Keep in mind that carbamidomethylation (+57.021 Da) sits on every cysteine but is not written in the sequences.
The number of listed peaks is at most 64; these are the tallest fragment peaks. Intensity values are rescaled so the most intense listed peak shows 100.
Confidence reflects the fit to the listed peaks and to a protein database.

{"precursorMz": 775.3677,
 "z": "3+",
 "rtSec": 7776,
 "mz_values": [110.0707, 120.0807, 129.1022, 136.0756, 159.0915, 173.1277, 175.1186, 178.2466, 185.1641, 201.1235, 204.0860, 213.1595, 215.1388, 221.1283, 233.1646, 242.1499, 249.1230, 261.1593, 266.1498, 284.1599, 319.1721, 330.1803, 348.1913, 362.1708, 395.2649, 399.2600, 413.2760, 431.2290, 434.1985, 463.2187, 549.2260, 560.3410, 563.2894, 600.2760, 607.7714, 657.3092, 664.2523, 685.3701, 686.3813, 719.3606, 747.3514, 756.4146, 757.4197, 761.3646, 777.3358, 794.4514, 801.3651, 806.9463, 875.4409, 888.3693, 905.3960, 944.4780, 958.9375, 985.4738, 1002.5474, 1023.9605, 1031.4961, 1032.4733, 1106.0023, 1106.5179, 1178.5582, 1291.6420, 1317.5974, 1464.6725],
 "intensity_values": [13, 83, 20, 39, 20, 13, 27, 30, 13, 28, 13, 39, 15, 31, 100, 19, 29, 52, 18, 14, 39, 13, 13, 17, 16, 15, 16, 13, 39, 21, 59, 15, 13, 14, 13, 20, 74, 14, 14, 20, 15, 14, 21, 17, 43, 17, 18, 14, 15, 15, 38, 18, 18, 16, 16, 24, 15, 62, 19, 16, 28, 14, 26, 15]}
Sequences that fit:
1. IFFSDIHFGNIQQIN(+0.98)DDGSR, probability 0.99
PTMs: deamidation on N15
Chemical formula: C103H150N28O34
Calculated monoisotopic mass: 2323.0869 Da
Precursor error: -2.4 ppm
Share of listed intensity explained: 53%
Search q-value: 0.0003
Organism: Homo sapiens
Measured neutral mass: 2323.081 Da
Order taken from the database: S4-I6, G9-N10, G18-S19
Explained peaks: y(1) (175.1186); y(3) (319.1721); y(4) (434.1985); y(5) (549.2260); y(6) (664.2523); y(7) (777.3358); y(8) (905.3960); y(12) (1317.5974); y(13) (1464.6725); y(14)²⁺ (801.3651); y(17)²⁺ (958.9375); y(18)²⁺ (1032.4733); y(19)²⁺ (1106.0023); b(2) (261.1593); b(10) (1178.5582); b(11) (1291.6420); y(8)-NH3 (888.3693); y(18)-NH3²⁺ (1023.9605); a(2) (233.1646); int. IQ (242.1499); int. FSDI (463.2187); Imm-H (110.0707); Imm-F (120.0807)

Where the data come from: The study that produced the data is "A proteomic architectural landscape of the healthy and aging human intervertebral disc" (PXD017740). Organism of origin: Homo sapiens. Digestion: trypsin. Instrument and fragmentation method: Orbitrap Fusion Lumos, HCD.